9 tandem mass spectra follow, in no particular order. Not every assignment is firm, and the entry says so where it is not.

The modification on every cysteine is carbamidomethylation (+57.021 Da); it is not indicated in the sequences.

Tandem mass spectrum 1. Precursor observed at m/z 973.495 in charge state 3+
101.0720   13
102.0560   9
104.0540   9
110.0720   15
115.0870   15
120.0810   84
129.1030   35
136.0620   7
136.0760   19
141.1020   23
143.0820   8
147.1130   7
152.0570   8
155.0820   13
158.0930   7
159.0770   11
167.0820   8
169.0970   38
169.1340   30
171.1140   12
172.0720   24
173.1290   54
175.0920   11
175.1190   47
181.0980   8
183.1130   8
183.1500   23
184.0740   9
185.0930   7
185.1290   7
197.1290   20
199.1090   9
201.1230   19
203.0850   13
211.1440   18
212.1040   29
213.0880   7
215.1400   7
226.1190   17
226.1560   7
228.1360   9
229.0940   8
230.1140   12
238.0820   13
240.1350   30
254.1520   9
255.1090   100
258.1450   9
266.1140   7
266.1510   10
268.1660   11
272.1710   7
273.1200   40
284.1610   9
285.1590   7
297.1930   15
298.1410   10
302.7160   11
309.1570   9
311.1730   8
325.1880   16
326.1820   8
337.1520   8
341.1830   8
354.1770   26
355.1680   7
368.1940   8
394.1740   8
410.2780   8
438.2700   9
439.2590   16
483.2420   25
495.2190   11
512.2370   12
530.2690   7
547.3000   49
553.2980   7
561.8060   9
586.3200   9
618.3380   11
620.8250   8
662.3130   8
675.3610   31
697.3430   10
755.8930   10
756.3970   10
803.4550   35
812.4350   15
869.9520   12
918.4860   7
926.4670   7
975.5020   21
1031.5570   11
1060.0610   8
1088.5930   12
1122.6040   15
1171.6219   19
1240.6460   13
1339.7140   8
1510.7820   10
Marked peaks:
  175.1190 y1 +R
  547.3000 y4 +PQF
  618.3380 y5 +A
  675.3610 y6 +G
  803.4550 y7 +K
  918.4860 y8 +D
  975.5020 y9 +G
  1171.6219 y11 +PV
  586.3200 y11++
  172.0720 b2 +NG
  273.1200 b3 +T
  158.0930 y1-NH3
  530.2690 y4-NH3
  1240.6460 y12-H3PO4
  620.8250 y12-H3PO4++
  1339.7140 y13-H3PO4
  1510.7820 y15-H3PO4
  755.8930 y15-H3PO4++
  812.4350 y16-H3PO4++
  869.9520 y17-H3PO4++
  1031.5570 y20-H3PO4++
  1060.0610 y21-H3PO4++
  255.1090 b3-H2O
  354.1770 b4-H2O
  141.1020 int(AP-CO)
  155.0820 int(GP)
  159.0770 int(GT)
  169.0970 int(AP)
  169.1340 int(PV-CO)
  171.1140 int(LG)
  173.1290 int(TV-CO)
  183.1130 int(TV-H2O)
  183.1500 int(PL-CO)
  197.1290 int(PV)
  201.1230 int(TV)
  211.1440 int(PL)
  212.1040 int(GGP)
  215.1400 int(TL)
  226.1190 int(PQ)
  228.1360 int(LGG)
  240.1350 int(GTV-H2O)
  254.1520 int(PVG)
  258.1450 int(GTV)
  268.1660 int(GPL)
  285.1590 int(LGN)
  325.1880 int(LGGP)
  439.2590 int(PLLD)
  101.0720 imm. Q
  120.0810 imm. F
  756.3970 y15-H3PO4++ iso1
Potential peptides:
#1 NGTVGTLGGPLLDLGNVS(+79.97)PVGDKGAPQFR selected as M+2 (99%)
Matched intensity: 67%
Protein match: PhoD-like phosphatase domain-containing protein (NCU03220, V5IQP6)
Taxon: Neurospora crassa
Residues whose order the peaks leave open: N1-G2, V4-S18, P19-V20, P26-F28

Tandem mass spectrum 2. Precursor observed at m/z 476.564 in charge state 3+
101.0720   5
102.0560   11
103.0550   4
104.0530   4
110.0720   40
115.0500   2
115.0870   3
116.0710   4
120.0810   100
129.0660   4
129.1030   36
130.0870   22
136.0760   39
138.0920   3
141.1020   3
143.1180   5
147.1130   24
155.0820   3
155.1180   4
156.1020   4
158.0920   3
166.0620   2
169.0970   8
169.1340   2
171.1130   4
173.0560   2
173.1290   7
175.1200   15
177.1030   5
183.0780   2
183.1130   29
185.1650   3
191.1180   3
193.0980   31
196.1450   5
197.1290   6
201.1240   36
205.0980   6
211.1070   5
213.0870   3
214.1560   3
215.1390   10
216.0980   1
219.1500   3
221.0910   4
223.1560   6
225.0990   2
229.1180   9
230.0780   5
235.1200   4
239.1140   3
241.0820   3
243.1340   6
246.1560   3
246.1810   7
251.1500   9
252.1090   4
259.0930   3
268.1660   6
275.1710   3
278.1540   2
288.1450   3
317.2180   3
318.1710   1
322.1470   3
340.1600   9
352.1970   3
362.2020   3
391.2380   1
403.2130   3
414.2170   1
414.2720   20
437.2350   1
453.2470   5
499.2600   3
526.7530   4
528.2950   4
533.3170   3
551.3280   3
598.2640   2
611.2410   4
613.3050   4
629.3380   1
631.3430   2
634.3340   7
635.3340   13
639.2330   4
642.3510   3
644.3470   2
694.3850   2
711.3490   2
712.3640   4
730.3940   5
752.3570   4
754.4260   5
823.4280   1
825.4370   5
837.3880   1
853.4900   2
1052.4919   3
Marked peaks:
  147.1130 y1 +K
  246.1810 y2 +V
  317.2180 y3 +A
  414.2720 y4 +P
  551.3280 y5 +H
  694.3850 y6 +E(+14.02)
  823.4280 y7 +E
  1052.4919 y10 +GGD
  526.7530 y10++
  229.1180 b2 +EV
  129.1030 y1-H2O
  130.0870 y1-NH3
  403.2130 y7-H2O++
  211.1070 b2-H2O
  102.0560 a1
  201.1240 a2
  230.0780 int(GGD)
  268.1660 int(PAV)
  110.0720 imm. H
  120.0810 imm. F
Potential peptides:
#1 EVFGGDEE(+14.02)HPAVK (80%)
#2 EVFGGDE(+14.02)EHPAVK (5%)
Localization is not certain.
Protein match: Sulfate adenylyltransferase (cys-11, Q7SE75)
Taxon: Neurospora crassa

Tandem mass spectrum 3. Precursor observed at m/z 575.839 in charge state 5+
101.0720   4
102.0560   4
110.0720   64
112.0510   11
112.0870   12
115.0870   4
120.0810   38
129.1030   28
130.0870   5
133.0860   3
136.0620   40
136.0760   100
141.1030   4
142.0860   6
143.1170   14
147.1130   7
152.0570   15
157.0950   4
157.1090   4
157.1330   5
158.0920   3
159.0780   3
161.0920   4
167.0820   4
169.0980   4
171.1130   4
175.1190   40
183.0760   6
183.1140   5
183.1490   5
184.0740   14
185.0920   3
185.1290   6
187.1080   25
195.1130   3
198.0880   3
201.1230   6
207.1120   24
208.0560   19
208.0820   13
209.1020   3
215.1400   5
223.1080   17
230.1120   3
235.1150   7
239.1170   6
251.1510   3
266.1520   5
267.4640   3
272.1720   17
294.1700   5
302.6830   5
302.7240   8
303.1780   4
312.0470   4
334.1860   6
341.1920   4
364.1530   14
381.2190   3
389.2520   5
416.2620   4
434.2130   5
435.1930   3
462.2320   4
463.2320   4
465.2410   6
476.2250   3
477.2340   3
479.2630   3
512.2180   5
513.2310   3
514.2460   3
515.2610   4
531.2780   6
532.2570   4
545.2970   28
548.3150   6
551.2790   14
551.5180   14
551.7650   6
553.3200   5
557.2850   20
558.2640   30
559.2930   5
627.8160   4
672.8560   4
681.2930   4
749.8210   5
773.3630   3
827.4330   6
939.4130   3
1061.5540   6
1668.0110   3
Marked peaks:
  175.1190 y1 +R
  303.1780 y2 +Q
  416.2620 y3 +L
  553.3200 y4 +H
  341.1920 y5++ +Q
  364.1530 b3 +AYE
  435.1930 b4 +A
  157.1090 y1-H2O
  158.0920 y1-NH3
  465.2410 y7-H2O++
  681.2930 y11-H3PO4++
  749.8210 y12-H3PO4++
  207.1120 a2
  477.2340 int(YEAL)
  101.0720 imm. Q
  102.0560 imm. E
  110.0720 imm. H
  112.0870 imm. R-NH3
  136.0760 imm. Y
Potential peptides:
#1 AYEALTSYYDTHDS(+79.97)DDEHQHLQR selected as M+1 (80%)

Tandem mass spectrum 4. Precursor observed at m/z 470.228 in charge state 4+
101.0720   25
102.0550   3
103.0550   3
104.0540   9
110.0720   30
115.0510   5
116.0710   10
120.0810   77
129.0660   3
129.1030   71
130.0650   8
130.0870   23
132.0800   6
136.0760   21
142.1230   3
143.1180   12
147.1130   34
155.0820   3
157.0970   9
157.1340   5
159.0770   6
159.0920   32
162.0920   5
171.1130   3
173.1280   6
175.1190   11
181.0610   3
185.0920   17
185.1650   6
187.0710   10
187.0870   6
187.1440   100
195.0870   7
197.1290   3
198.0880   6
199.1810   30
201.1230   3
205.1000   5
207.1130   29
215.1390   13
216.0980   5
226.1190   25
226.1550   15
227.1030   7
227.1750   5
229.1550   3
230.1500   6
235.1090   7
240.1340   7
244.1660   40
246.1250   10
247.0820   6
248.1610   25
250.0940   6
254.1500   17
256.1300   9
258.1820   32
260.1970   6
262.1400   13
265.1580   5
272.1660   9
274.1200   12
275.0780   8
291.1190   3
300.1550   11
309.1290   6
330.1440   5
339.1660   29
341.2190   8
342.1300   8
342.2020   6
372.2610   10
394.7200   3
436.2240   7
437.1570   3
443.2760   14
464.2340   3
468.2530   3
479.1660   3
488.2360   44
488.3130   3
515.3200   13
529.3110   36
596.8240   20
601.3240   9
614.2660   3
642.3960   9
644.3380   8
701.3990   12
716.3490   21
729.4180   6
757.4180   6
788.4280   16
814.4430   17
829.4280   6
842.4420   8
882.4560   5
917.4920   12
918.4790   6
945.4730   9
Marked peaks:
  147.1130 y1 +K
  244.1660 y2 +P
  372.2610 y3 +K
  515.3200 y4 +E(+14.02)
  701.3990 y5 +W
  788.4280 y6 +S
  394.7200 y6++
  468.2530 y7++ +F
  309.1290 b3 +NGH
  614.2660 b6 +FGT
  129.1030 y1-H2O
  130.0870 y1-NH3
  226.1550 y2-H2O
  342.2020 y5-H2O++
  917.4920 y7-H2O
  918.4790 y7-NH3
  291.1190 b3-H2O
  330.1440 int(NQS)
  101.0720 imm. Q
  110.0720 imm. H
  120.0810 imm. F
  159.0920 imm. W
Potential peptides:
#1 NGHFGTNQSFSWE(+14.02)KPK (90%)
Matched intensity: 33%
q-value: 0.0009
Protein match: S-adenosylmethionine synthase (eth-1, P48466)
Taxon: Neurospora crassa
Residues whose order the peaks leave open: N1-H3, F4-T6, N7-S9

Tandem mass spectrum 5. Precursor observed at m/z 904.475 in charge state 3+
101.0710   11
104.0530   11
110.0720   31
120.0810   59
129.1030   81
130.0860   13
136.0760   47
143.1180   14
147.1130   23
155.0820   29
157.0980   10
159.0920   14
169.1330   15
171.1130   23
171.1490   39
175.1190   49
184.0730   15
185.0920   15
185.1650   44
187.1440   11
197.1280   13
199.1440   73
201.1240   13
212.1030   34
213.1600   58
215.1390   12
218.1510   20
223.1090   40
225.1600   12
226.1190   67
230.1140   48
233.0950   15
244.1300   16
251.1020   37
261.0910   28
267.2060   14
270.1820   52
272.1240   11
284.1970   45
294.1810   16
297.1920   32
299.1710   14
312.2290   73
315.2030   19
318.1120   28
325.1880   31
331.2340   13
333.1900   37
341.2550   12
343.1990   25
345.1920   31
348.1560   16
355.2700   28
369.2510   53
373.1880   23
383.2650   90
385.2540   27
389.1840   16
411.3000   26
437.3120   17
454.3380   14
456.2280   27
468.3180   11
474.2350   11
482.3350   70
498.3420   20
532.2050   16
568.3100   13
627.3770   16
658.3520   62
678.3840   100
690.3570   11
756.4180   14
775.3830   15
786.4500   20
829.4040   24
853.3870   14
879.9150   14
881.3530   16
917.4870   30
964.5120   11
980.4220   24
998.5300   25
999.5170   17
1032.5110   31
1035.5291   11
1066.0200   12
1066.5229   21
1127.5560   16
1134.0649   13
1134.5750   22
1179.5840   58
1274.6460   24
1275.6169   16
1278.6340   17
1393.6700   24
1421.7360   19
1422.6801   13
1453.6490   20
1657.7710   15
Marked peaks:
  175.1190 y1 +R
  385.2540 y3 +PL
  498.3420 y4 +L
  627.3770 y5 +E
  756.4180 y6 +E
  998.5300 y8 +NQ
  1127.5560 y9 +E
  1274.6460 y10 +F
  1134.0649 y19++
  230.1140 b3 +AGT
  343.1990 b4 +L
  212.1030 b3-H2O
  325.1880 b4-H2O
  1032.5110 b19-H2O++
  101.0710 a2
  315.2030 a4
  120.0810 imm. F
  1134.5750 y19++ iso1
Potential peptides:
#1 AGTLVGVDKFGNKFFENQEELPLR selected as M+3 (70%)
#2 AGTLVGVDKFGN(+0.98)KFFENQEELPLR selected as M+2 (10%)
Deamidation and a 13C precursor both add about 1 Da.

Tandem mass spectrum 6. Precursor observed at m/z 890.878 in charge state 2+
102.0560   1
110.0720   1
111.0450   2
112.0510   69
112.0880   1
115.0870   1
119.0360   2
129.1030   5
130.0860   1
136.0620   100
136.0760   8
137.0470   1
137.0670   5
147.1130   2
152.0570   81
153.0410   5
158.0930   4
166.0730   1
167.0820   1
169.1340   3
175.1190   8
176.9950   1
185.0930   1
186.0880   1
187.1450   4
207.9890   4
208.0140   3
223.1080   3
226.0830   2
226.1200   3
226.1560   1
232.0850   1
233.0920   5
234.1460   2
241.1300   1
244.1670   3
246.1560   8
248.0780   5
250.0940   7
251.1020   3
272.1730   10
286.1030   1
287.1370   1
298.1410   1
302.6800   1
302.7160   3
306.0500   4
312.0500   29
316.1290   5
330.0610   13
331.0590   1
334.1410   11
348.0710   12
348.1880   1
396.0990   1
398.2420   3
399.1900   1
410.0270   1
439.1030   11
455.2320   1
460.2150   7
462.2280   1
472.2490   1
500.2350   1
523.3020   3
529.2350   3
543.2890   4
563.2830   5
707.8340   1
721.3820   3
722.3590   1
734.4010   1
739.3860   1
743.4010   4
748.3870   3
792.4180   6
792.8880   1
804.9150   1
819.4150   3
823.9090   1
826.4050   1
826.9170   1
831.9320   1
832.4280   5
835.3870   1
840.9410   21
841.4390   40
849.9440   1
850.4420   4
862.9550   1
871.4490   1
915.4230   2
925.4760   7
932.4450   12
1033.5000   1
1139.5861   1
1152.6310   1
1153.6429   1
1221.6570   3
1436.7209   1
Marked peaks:
  147.1130 y1 +K
  234.1460 y2 +S
  348.1880 y3 +N
  462.2280 y4 +N
  563.2830 y5 +T
  835.3870 y8 +SGQ
  932.4450 y9 +P
  1033.5000 y10 +T
  251.1020 b2 +YS
  129.1030 y1-H2O
  130.0860 y1-NH3
  915.4230 y9-NH3
  233.0920 b2-H2O
  334.1410 b3-H2O
  223.1080 a2
  136.0760 imm. Y
Potential peptides:
#1 YSTIS(+79.97)DTPSGQTNNSK selected as M+1 (65%)
#2 YST(+79.97)ISDTPSGQTNNSK selected as M+1 (10%)
#3 YSTISDT(+79.97)PSGQTNNSK selected as M+1 (10%)
Localization is not certain.
Protein match: Uncharacterized protein (NCU07398, Q7S1L6)
Taxon: Neurospora crassa

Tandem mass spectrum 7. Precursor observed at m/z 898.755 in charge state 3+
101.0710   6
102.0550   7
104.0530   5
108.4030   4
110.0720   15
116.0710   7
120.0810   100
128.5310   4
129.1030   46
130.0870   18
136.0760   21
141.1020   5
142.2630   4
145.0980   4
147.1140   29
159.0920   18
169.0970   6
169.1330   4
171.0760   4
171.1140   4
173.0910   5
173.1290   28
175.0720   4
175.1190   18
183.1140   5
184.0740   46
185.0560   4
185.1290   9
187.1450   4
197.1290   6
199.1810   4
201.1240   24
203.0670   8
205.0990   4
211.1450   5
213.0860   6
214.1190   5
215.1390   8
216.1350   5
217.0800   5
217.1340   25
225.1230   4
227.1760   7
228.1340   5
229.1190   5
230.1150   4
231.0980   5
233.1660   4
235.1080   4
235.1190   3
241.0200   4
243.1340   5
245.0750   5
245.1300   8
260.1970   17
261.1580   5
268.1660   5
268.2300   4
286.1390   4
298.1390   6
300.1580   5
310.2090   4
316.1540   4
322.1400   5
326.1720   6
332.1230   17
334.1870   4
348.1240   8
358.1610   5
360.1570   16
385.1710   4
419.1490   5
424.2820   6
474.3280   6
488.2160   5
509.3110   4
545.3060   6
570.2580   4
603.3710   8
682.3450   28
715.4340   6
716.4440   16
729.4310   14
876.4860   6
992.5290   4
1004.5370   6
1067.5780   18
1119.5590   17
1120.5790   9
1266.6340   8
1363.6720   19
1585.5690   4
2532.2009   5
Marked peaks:
  147.1140 y1 +K
  260.1970 y2 +L
  187.1450 y3++ +L
  474.3280 y4 +T
  603.3710 y5 +E
  716.4440 y6 +I
  876.4860 y7 +C
  1004.5370 y8 +Q
  1119.5590 y9 +D
  1266.6340 y10 +F
  1363.6720 y11 +P
  682.3450 y11++
  203.0670 b2 +DS
  129.1030 y1-H2O
  130.0870 y1-NH3
  185.0560 b2-H2O
  332.1230 b3-H2O
  419.1490 b4-H2O
  175.0720 a2
  322.1400 a3
  286.1390 int(STP)
  360.1570 int(PFD)
  488.2160 int(PFDQ)
  101.0710 imm. Q
  102.0550 imm. E
  104.0530 imm. M
  120.0810 imm. F
Potential peptides:
#1 DSFSEM(+15.99)LDSISTPFDQCIETLLK selected as M+2 (99%)
Matched intensity: 45%
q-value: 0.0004
Protein match: Phosphoserine phosphatase (NCU06554, Q1K8F2)
Taxon: Neurospora crassa
Residues whose order the peaks leave open: D1-S2, F3-T12

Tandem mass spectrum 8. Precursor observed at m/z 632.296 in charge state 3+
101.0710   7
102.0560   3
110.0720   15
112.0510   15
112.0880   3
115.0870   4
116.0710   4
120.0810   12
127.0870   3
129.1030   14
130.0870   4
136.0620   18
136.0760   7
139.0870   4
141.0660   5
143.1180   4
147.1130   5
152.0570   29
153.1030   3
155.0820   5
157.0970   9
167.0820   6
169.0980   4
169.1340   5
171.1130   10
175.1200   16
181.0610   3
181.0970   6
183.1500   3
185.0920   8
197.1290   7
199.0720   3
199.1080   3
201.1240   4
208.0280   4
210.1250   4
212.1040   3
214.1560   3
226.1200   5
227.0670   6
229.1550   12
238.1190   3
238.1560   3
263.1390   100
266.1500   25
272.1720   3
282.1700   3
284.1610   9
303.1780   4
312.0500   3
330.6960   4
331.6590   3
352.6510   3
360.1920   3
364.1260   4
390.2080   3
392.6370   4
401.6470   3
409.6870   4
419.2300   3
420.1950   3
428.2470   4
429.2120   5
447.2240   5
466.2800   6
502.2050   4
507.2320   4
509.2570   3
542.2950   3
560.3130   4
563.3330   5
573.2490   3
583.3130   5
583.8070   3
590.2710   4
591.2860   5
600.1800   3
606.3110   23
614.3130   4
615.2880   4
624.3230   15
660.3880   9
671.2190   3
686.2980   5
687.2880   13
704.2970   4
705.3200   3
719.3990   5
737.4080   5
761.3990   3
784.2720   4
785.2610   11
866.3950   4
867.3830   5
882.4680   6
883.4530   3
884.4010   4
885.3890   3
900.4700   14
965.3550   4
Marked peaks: no ion series assigned
Potential peptides: none found

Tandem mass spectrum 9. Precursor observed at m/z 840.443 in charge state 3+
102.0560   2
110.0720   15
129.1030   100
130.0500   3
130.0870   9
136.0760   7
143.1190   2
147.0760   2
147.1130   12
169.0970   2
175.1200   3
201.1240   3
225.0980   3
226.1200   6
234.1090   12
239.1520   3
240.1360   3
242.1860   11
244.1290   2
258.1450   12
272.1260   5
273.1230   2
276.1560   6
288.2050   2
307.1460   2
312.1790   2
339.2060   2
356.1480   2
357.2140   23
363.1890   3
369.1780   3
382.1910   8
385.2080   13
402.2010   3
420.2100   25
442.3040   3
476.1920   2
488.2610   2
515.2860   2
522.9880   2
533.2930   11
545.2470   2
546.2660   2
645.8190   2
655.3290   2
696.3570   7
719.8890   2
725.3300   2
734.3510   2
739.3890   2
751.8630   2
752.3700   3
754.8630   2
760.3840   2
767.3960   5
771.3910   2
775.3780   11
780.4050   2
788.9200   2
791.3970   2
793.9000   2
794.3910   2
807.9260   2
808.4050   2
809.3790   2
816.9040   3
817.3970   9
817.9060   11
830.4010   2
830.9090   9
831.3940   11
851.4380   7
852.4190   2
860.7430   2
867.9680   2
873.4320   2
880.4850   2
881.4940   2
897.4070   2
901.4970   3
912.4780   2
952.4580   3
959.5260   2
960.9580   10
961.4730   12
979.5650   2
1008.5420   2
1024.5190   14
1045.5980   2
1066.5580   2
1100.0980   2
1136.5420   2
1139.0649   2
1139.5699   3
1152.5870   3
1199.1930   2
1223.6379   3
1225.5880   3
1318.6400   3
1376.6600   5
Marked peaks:
  147.1130 y1 +K
  276.1560 y2 +E
  363.1890 y3 +S
  420.2100 y4 +G
  533.2930 y5 +I
  696.3570 y6 +Y
  767.3960 y7 +A
  880.4850 y8 +L
  1024.5190 y10 +GS
  1152.5870 y11 +Q
  1376.6600 y13 +SH
  960.9580 y17++
  1139.0649 y20++ +DIK
  242.1860 b2 +IK
  357.2140 b3 +D
  979.5650 b8
  129.1030 y1-H2O
  130.0870 y1-NH3
  258.1450 y2-H2O
  402.2010 y4-H2O
  515.2860 y5-H2O
  830.4010 y15-NH3++
  952.4580 y17-NH3++
  339.2060 b3-H2O
  739.3890 b12-NH3++
  867.9680 b15-NH3++
  545.2470 int(PFHY)
  102.0560 imm. E
  110.0720 imm. H
  136.0760 imm. Y
  830.9090 y15-NH3++ iso1
  881.4940 y8 iso1
  1139.5699 y20++ iso1
Potential peptides:
#1 IKDIKPFHYSHQGSLAYIGSEK selected as M+1 (98%)
Matched intensity: 58%
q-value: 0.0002
Protein match: NADH:ubiquinone reductase (non-electrogenic) (nde-2, Q7S2Y9)
Taxon: Neurospora crassa
Residues whose order the peaks leave open: I1-K2, I4-K5, P6-H8, S10-H11, G13-S14

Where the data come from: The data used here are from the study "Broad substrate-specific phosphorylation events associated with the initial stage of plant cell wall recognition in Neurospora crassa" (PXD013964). The specimen is from Neurospora crassa. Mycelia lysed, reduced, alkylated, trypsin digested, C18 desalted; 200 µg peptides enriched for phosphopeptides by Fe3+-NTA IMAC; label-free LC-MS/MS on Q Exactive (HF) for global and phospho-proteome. Cleaved with trypsin.